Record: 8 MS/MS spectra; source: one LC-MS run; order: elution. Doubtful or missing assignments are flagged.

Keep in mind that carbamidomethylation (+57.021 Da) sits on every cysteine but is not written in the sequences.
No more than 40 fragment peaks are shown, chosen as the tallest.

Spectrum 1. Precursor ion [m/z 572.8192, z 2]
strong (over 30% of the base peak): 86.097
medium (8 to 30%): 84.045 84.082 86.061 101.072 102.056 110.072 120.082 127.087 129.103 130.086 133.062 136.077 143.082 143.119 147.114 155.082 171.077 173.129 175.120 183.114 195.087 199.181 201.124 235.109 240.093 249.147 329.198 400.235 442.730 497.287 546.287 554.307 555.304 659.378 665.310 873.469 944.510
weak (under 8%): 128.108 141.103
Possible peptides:
  VTADVINAAE[Methyl]K, probable
Calculated monoisotopic mass: 1143.6136 Da; Mass error: +9.0 ppm; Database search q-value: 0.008; Protein: D-3-phosphoglycerate dehydrogenase (PHGDH, O43175); Location: 59-69; Protein's organism: Homo sapiens
Interpreted peaks: 86.097 Imm-L/I, 173.129 a2, 129.103 y1-H2O, 84.082 Imm-K-NH3, 201.124 b2, 944.510 y9, 659.378 y6, 147.114 y1, 183.114 b2-H2O, 546.287 y5, 873.469 y8, 130.086 y1-NH3

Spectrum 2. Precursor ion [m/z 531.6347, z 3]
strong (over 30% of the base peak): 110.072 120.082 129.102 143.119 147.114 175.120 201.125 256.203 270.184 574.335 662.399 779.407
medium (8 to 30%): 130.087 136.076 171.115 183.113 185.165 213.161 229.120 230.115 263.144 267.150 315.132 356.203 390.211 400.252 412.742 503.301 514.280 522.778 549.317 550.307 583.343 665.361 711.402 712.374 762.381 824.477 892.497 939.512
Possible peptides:
  LN[Deamidated]QALLDLHALGSAR, confident
Calculated monoisotopic mass: 1591.8682 Da; Mass error: +8.8 ppm; Protein: Ferritin light chain (FTL, P02792); Location: 107-121; Protein's organism: Homo sapiens
Interpreted peaks: 110.072 Imm-H, 175.120 y1, 201.125 a2, 574.335 y6, 711.402 y7, 229.120 b2, 503.301 y5, 939.512 y9, 356.203 y7(2+), 390.211 y4, 824.477 y8, 583.343 y11(2+), 315.132 int N[Deamidated]QA, 412.742 y8(2+), 665.361 b13-H2O(2+)

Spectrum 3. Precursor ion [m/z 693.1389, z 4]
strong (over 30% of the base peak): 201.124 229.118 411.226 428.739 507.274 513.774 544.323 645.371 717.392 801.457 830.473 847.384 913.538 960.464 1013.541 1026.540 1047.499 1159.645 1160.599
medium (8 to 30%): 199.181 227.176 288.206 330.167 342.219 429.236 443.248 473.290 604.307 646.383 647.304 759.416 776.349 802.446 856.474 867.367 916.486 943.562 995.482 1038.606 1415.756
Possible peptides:
  VKPIRPIGIFSGYVDNPDK[Formyl]TAANIR, possible
Interpreted peaks: 645.371 y6, 507.274 y9(2+), 544.323 y5, 1013.541 y9, 801.457 y7, 916.486 y8, 288.206 y2, 473.290 y4

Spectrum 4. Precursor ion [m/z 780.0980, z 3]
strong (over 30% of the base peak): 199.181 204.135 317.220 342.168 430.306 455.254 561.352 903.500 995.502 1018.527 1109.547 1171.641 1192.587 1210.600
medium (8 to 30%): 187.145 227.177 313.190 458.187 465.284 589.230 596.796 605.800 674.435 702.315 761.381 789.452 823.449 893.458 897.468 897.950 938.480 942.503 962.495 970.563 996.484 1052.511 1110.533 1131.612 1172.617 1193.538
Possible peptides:
  [Formyl]-AELLVTEAPSKPITVTVEEQR, unlikely
Interpreted peaks: 342.168 b3, 1171.641 y10, 455.254 b4, 313.190 int PSK, 789.452 b15(2+), 761.381 y6, 942.503 y17(2+)

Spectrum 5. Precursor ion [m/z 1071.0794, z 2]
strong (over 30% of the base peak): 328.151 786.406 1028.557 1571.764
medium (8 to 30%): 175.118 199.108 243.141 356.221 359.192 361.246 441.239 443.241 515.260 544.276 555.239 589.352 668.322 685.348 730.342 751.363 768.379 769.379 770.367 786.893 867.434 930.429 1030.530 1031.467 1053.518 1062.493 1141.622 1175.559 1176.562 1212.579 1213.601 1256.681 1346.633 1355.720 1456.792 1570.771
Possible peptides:
  [Formyl]-TILSNQTVDIPENVDITLK, possible
Interpreted peaks: 1028.557 y9, 786.406 b7, 1256.681 y11, 356.221 b3, 685.348 b6, 769.379 b7-NH3, 668.322 b6-NH3, 768.379 b7-H2O, 1355.720 y12, 589.352 y5, 361.246 y3, 555.239 int PENVD, 1456.792 y13

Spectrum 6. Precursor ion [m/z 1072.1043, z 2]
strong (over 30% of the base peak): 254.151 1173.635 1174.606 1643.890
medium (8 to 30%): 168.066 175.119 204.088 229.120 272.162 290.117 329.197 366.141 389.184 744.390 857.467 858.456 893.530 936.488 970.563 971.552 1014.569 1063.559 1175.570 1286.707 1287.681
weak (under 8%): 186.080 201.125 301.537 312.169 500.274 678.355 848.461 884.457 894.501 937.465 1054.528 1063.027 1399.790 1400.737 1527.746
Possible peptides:
  DLEK[Methyl]PFLLPVEAVYSVPGR, probable
Calculated monoisotopic mass: 2142.1725 Da; Mass error: +10.1 ppm; Protein: Elongation factor Tu, mitochondrial (TUFM, P49411); Location: 256-274; Protein's organism: Homo sapiens
Interpreted peaks: 1643.890 y15, 1173.635 y11, 254.151 int VPG, 970.563 b8, 1286.707 y12, 329.197 y3, 857.467 b7, 1014.569 y18(2+), 893.530 y16(2+), 175.119 y1, 229.120 b2, 272.162 int EK[Methyl], 744.390 b6, 858.456 b15(2+), 201.125 a2, 848.461 y8, 500.274 b4, 312.169 y3-NH3, 678.355 y6, 1399.790 y13

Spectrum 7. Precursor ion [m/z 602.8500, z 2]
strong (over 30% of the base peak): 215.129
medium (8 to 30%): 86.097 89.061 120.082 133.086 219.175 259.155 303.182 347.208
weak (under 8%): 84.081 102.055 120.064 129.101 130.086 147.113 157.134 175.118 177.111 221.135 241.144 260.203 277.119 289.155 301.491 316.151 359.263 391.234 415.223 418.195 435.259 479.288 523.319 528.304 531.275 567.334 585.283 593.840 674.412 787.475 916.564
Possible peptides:
  [Formyl]-LFEISDIVIK, likely
Interpreted peaks: 120.082 Imm-F, 86.097 Imm-L/I, 289.155 b2, 674.412 y6, 147.113 y1, 418.195 b3, 316.151 int ISD, 129.101 y1-H2O, 84.081 Imm-K-NH3, 359.263 y3, 102.055 Imm-E, 130.086 y1-NH3, 593.840 precursor-H2O(2+), 531.275 b4

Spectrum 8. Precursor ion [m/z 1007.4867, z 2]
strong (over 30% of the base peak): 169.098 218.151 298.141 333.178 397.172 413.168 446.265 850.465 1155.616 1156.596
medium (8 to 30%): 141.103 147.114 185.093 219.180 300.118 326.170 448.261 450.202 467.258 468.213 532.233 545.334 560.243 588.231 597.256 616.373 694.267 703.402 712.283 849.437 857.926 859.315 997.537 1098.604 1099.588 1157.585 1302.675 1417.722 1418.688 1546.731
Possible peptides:
  [Formyl]-VGDPAEDFGTFFSAVIDAK, probable
Calculated monoisotopic mass: 2012.9367 Da; Mass error: +11.0 ppm; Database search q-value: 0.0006; Protein: Delta-1-pyrroline-5-carboxylate dehydrogenase, mitochondrial (ALDH4A1, P30038); Location: 377-395; Protein's organism: Homo sapiens
Interpreted peaks: 413.168 int DPAE, 298.141 int PAE, 1155.616 y11, 397.172 b4, 333.178 y3, 446.265 y4, 169.098 int PA, 850.465 y8, 218.151 y2, 468.213 b5, 1417.722 y13, 703.402 y7, 997.537 y9, 1302.675 y12, 300.118 b3, 545.334 y5, 1098.604 y10, 616.373 y6, 857.926 y16(2+), 597.256 b6, 1546.731 y14, 560.243 int PAEDF, 694.267 b7-H2O, 141.103 int PA-CO, 147.114 y1, 712.283 b7, 185.093 b2, 450.202 b5-H2O

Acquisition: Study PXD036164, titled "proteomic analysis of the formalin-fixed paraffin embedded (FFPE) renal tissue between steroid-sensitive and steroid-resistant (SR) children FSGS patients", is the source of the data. The origin of the sample is Homo sapiens. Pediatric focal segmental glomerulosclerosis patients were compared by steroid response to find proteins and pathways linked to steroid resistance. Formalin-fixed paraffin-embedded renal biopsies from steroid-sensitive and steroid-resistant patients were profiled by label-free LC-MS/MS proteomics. Digestion protease: trypsin. Run on Q Exactive HF, fragmented with HCD.